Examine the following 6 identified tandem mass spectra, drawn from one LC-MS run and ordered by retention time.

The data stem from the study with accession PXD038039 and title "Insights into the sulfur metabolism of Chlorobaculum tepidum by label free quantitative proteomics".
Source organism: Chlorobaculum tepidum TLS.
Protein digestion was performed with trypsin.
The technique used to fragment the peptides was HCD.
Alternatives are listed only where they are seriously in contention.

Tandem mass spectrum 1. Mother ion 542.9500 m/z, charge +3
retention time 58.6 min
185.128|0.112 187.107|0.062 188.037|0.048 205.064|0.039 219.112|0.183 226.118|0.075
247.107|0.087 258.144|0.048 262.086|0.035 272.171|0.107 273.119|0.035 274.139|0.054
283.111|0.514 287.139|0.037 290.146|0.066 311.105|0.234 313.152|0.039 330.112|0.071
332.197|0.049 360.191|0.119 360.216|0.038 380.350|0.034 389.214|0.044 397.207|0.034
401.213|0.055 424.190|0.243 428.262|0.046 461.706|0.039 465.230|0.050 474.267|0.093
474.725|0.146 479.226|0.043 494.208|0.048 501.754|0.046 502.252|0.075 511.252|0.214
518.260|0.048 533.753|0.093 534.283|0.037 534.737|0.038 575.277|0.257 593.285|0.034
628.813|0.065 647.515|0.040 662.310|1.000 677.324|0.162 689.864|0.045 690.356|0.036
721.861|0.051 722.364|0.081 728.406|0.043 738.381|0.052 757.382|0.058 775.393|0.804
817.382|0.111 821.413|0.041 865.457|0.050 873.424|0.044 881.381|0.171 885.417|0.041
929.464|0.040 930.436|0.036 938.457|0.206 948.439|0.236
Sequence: IASVAANAHQTIM[Oxidation]QR
Chance of being right: 90%
Close rivals: none in contention
Backbone bonds with an ion: 5 of 14; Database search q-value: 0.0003; Protein match: Glycosyl transferase (CT0225, Q8KFU6); Measured neutral mass: 1625.828 Da
Fragment annotation:
185.128|0.112(b2+) 187.107|0.062(unassigned) 188.037|0.048(unassigned) 205.064|0.039(unassigned) 219.112|0.183(unassigned) 226.118|0.075(unassigned)
247.107|0.087(unassigned) 258.144|0.048(unassigned) 262.086|0.035(unassigned) 272.171|0.107(unassigned) 273.119|0.035(unassigned) 274.139|0.054(unassigned)
283.111|0.514(unassigned) 287.139|0.037(unassigned) 290.146|0.066(unassigned) 311.105|0.234(unassigned) 313.152|0.039(unassigned) 330.112|0.071(unassigned)
332.197|0.049(unassigned) 360.191|0.119(unassigned) 360.216|0.038(unassigned) 380.350|0.034(unassigned) 389.214|0.044(unassigned) 397.207|0.034(unassigned)
401.213|0.055(unassigned) 424.190|0.243(unassigned) 428.262|0.046(unassigned) 461.706|0.039(unassigned) 465.230|0.050(y7++) 474.267|0.093(unassigned)
474.725|0.146(unassigned) 479.226|0.043(unassigned) 494.208|0.048(unassigned) 501.754|0.046(unassigned) 502.252|0.075(unassigned) 511.252|0.214(unassigned)
518.260|0.048(unassigned) 533.753|0.093(unassigned) 534.283|0.037(unassigned) 534.737|0.038(unassigned) 575.277|0.257(unassigned) 593.285|0.034(y10++)
628.813|0.065(y11++) 647.515|0.040(unassigned) 662.310|1.000(unassigned) 677.324|0.162(unassigned) 689.864|0.045(y13-CH4SO++) 690.356|0.036(unassigned)
721.861|0.051(y13++) 722.364|0.081(y13++ iso1) 728.406|0.043(y6-CH4SO+) 738.381|0.052(unassigned) 757.382|0.058(y14++) 775.393|0.804(unassigned)
817.382|0.111(unassigned) 821.413|0.041(unassigned) 865.457|0.050(y7-CH4SO+) 873.424|0.044(unassigned) 881.381|0.171(unassigned) 885.417|0.041(unassigned)
929.464|0.040(y7+) 930.436|0.036(unassigned) 938.457|0.206(unassigned) 948.439|0.236(unassigned)
Likely co-fragmented peptide: M[Oxidation]YLSGEVDR (2+), giving 290.146 y2+ | 311.105 b2+ | 389.214 y3+ | 424.190 b3+ | 575.277 y5+ | 662.310 y6+ | 775.393 y7+ | 938.457 y8+

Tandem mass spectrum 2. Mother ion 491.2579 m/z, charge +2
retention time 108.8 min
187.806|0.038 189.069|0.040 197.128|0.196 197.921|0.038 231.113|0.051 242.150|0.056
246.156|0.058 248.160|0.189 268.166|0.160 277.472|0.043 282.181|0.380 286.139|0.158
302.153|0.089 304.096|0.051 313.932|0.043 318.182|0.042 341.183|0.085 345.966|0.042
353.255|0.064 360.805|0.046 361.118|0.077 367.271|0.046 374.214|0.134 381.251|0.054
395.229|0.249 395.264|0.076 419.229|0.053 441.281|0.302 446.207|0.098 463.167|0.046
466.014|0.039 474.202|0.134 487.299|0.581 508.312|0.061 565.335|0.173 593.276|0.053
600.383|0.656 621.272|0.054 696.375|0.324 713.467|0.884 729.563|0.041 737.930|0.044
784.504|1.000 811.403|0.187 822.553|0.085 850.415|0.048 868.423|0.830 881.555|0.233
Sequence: IGDMGLFTK
Chance of being right: 99%
Close rivals: none in contention
Backbone bonds with an ion: 7 of 8; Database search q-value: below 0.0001; Protein match: Porphobilinogen deaminase (hemC, Q8KCJ4); Measured neutral mass: 980.501 Da
Fragment annotation:
187.806|0.038(unassigned) 189.069|0.040(unassigned) 197.128|0.196(unassigned) 197.921|0.038(unassigned) 231.113|0.051(unassigned) 242.150|0.056(unassigned)
246.156|0.058(unassigned) 248.160|0.189(y2+) 268.166|0.160(unassigned) 277.472|0.043(unassigned) 282.181|0.380(unassigned) 286.139|0.158(b3+)
302.153|0.089(int MGL) 304.096|0.051(int GDM) 313.932|0.043(unassigned) 318.182|0.042(int GLF) 341.183|0.085(unassigned) 345.966|0.042(unassigned)
353.255|0.064(unassigned) 360.805|0.046(unassigned) 361.118|0.077(int GDMG) 367.271|0.046(unassigned) 374.214|0.134(unassigned) 381.251|0.054(unassigned)
395.229|0.249(y3+) 395.264|0.076(unassigned) 419.229|0.053(int GLFT) 441.281|0.302(unassigned) 446.207|0.098(a5+) 463.167|0.046(unassigned)
466.014|0.039(unassigned) 474.202|0.134(b5+) 487.299|0.581(unassigned) 508.312|0.061(y4+) 565.335|0.173(y5+) 593.276|0.053(unassigned)
600.383|0.656(unassigned) 621.272|0.054(unassigned) 696.375|0.324(y6+) 713.467|0.884(unassigned) 729.563|0.041(unassigned) 737.930|0.044(unassigned)
784.504|1.000(unassigned) 811.403|0.187(y7+) 822.553|0.085(unassigned) 850.415|0.048(y8-H2O+) 868.423|0.830(y8+) 881.555|0.233(unassigned)
Likely co-fragmented peptide: VPALILQAR (2+), giving 197.128 b2+ | 246.156 y2+ | 268.166 b3+ | 374.214 y3+ | 381.251 b4+ | 487.299 y4+ | 600.383 y5+ | 713.467 y6+ | 784.504 y7+ | 881.555 y8+

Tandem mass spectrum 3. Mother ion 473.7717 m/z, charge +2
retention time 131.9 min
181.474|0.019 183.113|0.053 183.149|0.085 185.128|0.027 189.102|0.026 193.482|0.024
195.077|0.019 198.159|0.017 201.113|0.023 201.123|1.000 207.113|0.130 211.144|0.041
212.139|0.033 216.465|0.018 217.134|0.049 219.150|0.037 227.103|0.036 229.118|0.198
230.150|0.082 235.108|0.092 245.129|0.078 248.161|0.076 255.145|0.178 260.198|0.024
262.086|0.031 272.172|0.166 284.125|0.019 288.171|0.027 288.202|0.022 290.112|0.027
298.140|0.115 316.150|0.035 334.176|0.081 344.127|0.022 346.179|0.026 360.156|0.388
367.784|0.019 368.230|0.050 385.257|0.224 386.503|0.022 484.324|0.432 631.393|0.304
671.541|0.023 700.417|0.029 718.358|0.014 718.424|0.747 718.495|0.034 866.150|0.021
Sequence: DLSFVLPR
Chance of being right: 99%
Close rivals: none in contention
Backbone bonds with an ion: 5 of 7; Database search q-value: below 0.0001; Protein match: Phenylalanine--tRNA ligase beta subunit (pheT, Q8KEF9); Measured neutral mass: 945.529 Da
Fragment annotation:
181.474|0.019(unassigned) 183.113|0.053(unassigned) 183.149|0.085(int LP-CO) 185.128|0.027(unassigned) 189.102|0.026(unassigned) 193.482|0.024(unassigned)
195.077|0.019(unassigned) 198.159|0.017(unassigned) 201.113|0.023(unassigned) 201.123|1.000(a2+) 207.113|0.130(int SF-CO) 211.144|0.041(int LP)
212.139|0.033(unassigned) 216.465|0.018(unassigned) 217.134|0.049(unassigned) 219.150|0.037(unassigned) 227.103|0.036(unassigned) 229.118|0.198(b2+)
230.150|0.082(unassigned) 235.108|0.092(int SF) 245.129|0.078(unassigned) 248.161|0.076(unassigned) 255.145|0.178(y2-NH3+) 260.198|0.024(unassigned)
262.086|0.031(unassigned) 272.172|0.166(y2+) 284.125|0.019(unassigned) 288.171|0.027(unassigned) 288.202|0.022(unassigned) 290.112|0.027(unassigned)
298.140|0.115(b3-H2O+) 316.150|0.035(b3+) 334.176|0.081(int SFV) 344.127|0.022(unassigned) 346.179|0.026(unassigned) 360.156|0.388(unassigned)
367.784|0.019(unassigned) 368.230|0.050(y3-NH3+) 385.257|0.224(y3+) 386.503|0.022(unassigned) 484.324|0.432(y4+) 631.393|0.304(y5+)
671.541|0.023(unassigned) 700.417|0.029(y6-H2O+) 718.358|0.014(unassigned) 718.424|0.747(y6+) 718.495|0.034(unassigned) 866.150|0.021(unassigned)

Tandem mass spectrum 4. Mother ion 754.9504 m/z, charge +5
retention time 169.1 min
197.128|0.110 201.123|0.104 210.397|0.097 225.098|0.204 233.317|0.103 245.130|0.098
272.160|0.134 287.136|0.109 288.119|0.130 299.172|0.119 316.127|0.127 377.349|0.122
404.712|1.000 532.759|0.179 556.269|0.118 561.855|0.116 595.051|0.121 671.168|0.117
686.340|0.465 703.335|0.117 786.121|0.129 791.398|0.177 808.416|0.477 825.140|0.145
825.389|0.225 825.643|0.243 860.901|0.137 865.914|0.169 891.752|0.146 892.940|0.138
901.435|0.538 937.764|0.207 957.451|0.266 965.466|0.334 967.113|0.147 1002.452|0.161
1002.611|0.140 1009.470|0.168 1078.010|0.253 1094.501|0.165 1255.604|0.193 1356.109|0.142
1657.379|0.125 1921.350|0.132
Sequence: SAEWSALESHYQDISHQAMIDLFSTDPNRHER
Chance of being right: 90%
Close rivals: none in contention
Backbone bonds with an ion: 10 of 31; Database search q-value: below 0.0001; Protein match: Glucose-6-phosphate isomerase (pgi, Q8KDQ7); Measured neutral mass: 3769.716 Da
Fragment annotation:
197.128|0.110(unassigned) 201.123|0.104(int IS) 210.397|0.097(unassigned) 225.098|0.204(int SH) 233.317|0.103(unassigned) 245.130|0.098(int MI)
272.160|0.134(int SAL) 287.136|0.109(y2-NH3+) 288.119|0.130(b3+) 299.172|0.119(unassigned) 316.127|0.127(int EW) 377.349|0.122(unassigned)
404.712|1.000(y6++) 532.759|0.179(unassigned) 556.269|0.118(y9++) 561.855|0.116(unassigned) 595.051|0.121(unassigned) 671.168|0.117(unassigned)
686.340|0.465(y11++) 703.335|0.117(unassigned) 786.121|0.129(unassigned) 791.398|0.177(y6-NH3+) 808.416|0.477(y6+) 825.140|0.145(unassigned)
825.389|0.225(unassigned) 825.643|0.243(unassigned) 860.901|0.137(unassigned) 865.914|0.169(y14++) 891.752|0.146(y22+++) 892.940|0.138(unassigned)
901.435|0.538(y15++) 937.764|0.207(unassigned) 957.451|0.266(unassigned) 965.466|0.334(y16++) 967.113|0.147(unassigned) 1002.452|0.161(unassigned)
1002.611|0.140(unassigned) 1009.470|0.168(y25+++) 1078.010|0.253(unassigned) 1094.501|0.165(y9-NH3+) 1255.604|0.193(y21++) 1356.109|0.142(unassigned)
1657.379|0.125(unassigned) 1921.350|0.132(unassigned)

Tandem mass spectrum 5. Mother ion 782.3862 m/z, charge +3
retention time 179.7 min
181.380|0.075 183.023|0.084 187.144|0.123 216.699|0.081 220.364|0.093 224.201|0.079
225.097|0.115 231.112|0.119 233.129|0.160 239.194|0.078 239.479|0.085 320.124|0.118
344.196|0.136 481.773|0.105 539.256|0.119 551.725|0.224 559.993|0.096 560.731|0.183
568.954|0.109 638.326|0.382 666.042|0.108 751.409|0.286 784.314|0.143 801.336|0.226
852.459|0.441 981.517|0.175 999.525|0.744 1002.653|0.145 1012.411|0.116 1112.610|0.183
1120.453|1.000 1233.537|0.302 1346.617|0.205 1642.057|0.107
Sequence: QEREEEFGDLLFTIVNYSR
Chance of being right: 90%
Close rivals: none in contention
Backbone bonds with an ion: 8 of 18; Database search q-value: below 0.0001; Protein match: Nucleoside triphosphate pyrophosphohydrolase (mazG, Q8KAR9); Measured neutral mass: 2344.137 Da
Fragment annotation:
181.380|0.075(unassigned) 183.023|0.084(unassigned) 187.144|0.123(unassigned) 216.699|0.081(unassigned) 220.364|0.093(unassigned) 224.201|0.079(unassigned)
225.097|0.115(unassigned) 231.112|0.119(unassigned) 233.129|0.160(unassigned) 239.194|0.078(unassigned) 239.479|0.085(unassigned) 320.124|0.118(int FGD)
344.196|0.136(unassigned) 481.773|0.105(unassigned) 539.256|0.119(y4+) 551.725|0.224(b9-H2O++) 559.993|0.096(unassigned) 560.731|0.183(b9++)
568.954|0.109(unassigned) 638.326|0.382(y5+) 666.042|0.108(unassigned) 751.409|0.286(y6+) 784.314|0.143(b6-NH3+) 801.336|0.226(b6+)
852.459|0.441(y7+) 981.517|0.175(y8-H2O+) 999.525|0.744(y8+) 1002.653|0.145(unassigned) 1012.411|0.116(unassigned) 1112.610|0.183(y9+)
1120.453|1.000(b9+) 1233.537|0.302(b10+) 1346.617|0.205(b11+) 1642.057|0.107(unassigned)

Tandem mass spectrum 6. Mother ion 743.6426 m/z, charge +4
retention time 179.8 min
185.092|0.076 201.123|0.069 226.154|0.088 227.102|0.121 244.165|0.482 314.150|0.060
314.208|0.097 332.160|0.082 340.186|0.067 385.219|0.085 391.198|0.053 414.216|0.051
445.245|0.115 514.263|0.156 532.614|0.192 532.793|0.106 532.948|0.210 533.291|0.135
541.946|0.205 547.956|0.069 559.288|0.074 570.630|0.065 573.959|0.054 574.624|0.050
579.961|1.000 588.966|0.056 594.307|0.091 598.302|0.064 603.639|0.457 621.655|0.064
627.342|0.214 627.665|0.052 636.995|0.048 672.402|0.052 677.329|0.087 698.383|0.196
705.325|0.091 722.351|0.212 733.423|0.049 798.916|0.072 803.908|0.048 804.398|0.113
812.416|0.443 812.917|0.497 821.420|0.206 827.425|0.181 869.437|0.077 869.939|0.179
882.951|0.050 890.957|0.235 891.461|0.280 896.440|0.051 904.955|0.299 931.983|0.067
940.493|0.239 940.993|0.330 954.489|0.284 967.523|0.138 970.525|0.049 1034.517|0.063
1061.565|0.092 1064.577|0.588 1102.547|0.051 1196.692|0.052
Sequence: RLDELAEQFIRDHNAVPSFLNYVPK
Chance of being right: 99%
Close rivals: none in contention
Backbone bonds with an ion: 13 of 24; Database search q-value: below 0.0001; Protein match: Methionine aminopeptidase (map, Q8KAJ2); Measured neutral mass: 2970.541 Da
Fragment annotation:
185.092|0.076(int PS) 201.123|0.069(unassigned) 226.154|0.088(y2-H2O+) 227.102|0.121(unassigned) 244.165|0.482(y2+) 314.150|0.060(int PSF-H2O)
314.208|0.097(unassigned) 332.160|0.082(int PSF) 340.186|0.067(unassigned) 385.219|0.085(b3+) 391.198|0.053(int LNY) 414.216|0.051(b7++)
445.245|0.115(int PSFL) 514.263|0.156(b4+) 532.614|0.192(unassigned) 532.793|0.106(y9++) 532.948|0.210(unassigned) 533.291|0.135(y9++ iso1)
541.946|0.205(b13+++) 547.956|0.069(unassigned) 559.288|0.074(int PSFLN) 570.630|0.065(unassigned) 573.959|0.054(unassigned) 574.624|0.050(unassigned)
579.961|1.000(b14+++) 588.966|0.056(unassigned) 594.307|0.091(unassigned) 598.302|0.064(unassigned) 603.639|0.457(b15+++) 621.655|0.064(unassigned)
627.342|0.214(b5+) 627.665|0.052(unassigned) 636.995|0.048(unassigned) 672.402|0.052(unassigned) 677.329|0.087(unassigned) 698.383|0.196(b6+)
705.325|0.091(unassigned) 722.351|0.212(int PSFLNY) 733.423|0.049(y6+) 798.916|0.072(unassigned) 803.908|0.048(b13-NH3++) 804.398|0.113(unassigned)
812.416|0.443(b13++) 812.917|0.497(b13++ iso1) 821.420|0.206(unassigned) 827.425|0.181(b7+) 869.437|0.077(b14++) 869.939|0.179(unassigned)
882.951|0.050(unassigned) 890.957|0.235(unassigned) 891.461|0.280(unassigned) 896.440|0.051(b15-NH3++) 904.955|0.299(b15++) 931.983|0.067(unassigned)
940.493|0.239(unassigned) 940.993|0.330(unassigned) 954.489|0.284(b16++) 967.523|0.138(y8+) 970.525|0.049(unassigned) 1034.517|0.063(unassigned)
1061.565|0.092(unassigned) 1064.577|0.588(y9+) 1102.547|0.051(b9+) 1196.692|0.052(unassigned)